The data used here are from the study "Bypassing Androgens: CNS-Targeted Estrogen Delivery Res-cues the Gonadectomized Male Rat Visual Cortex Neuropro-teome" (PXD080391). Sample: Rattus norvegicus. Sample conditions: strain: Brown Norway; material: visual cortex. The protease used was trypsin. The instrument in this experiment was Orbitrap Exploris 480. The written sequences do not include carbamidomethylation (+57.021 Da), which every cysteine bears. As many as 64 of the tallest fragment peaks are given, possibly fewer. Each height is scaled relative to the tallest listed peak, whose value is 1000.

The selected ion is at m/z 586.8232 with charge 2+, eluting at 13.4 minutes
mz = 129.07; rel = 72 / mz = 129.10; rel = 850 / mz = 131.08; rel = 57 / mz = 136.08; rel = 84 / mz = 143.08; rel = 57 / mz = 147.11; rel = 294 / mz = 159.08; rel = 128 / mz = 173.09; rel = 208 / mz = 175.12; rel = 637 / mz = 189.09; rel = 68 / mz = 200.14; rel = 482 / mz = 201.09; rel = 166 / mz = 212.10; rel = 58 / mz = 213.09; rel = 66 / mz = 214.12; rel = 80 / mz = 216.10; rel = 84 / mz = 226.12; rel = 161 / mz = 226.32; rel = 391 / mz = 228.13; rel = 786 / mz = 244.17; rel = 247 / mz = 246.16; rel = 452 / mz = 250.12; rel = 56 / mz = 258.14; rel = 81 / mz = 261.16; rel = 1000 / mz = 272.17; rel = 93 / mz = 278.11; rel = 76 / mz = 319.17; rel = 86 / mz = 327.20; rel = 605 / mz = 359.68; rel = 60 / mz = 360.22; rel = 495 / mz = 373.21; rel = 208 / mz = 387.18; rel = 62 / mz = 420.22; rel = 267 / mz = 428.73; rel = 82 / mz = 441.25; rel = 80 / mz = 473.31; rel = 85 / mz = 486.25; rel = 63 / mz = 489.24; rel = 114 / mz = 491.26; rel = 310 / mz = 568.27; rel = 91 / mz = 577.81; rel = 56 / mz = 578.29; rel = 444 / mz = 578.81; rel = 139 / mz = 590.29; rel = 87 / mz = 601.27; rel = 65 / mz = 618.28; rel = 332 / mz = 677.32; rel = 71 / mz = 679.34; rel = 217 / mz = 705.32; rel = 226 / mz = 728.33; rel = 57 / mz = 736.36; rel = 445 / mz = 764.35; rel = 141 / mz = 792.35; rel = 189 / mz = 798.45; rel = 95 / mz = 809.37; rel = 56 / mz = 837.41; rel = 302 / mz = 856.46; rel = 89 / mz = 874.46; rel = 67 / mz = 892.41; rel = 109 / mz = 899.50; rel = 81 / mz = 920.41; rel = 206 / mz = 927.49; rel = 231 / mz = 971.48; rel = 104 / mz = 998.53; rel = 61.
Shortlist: {"AAREELKEAR": "99%"}
Modifications: none
Formula: C48H85N17O17
Monoisotopic mass: 1171.6309 Da
Explained intensity: 17%
Bonds covered: 5 of 9
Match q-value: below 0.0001
Protein match: Lamin B2 (Lmnb2, D3ZLC1)
Residues whose order the peaks leave open: E4-K7
Peak annotations: b2 = 143.08; y1 = 175.12; y2 = 246.16; y7-H2O²⁺ = 428.73; b9-NH3²⁺ = 491.26; p-H2O²⁺ = 577.81; b7 = 798.45; y7-H2O = 856.46; y7 = 874.46; a8 = 899.50; b8 = 927.49; b9 = 998.53
Likely interfering peptide: SRTGSESSQTGTSATSGR (3+, m/z 586.27): y3 = 319.17; y4 = 420.22; b5 = 489.24; b6 = 618.28; y7 = 679.34; b7 = 705.32; y8 = 736.36; b8 = 792.35; y9 = 837.41; b9 = 920.41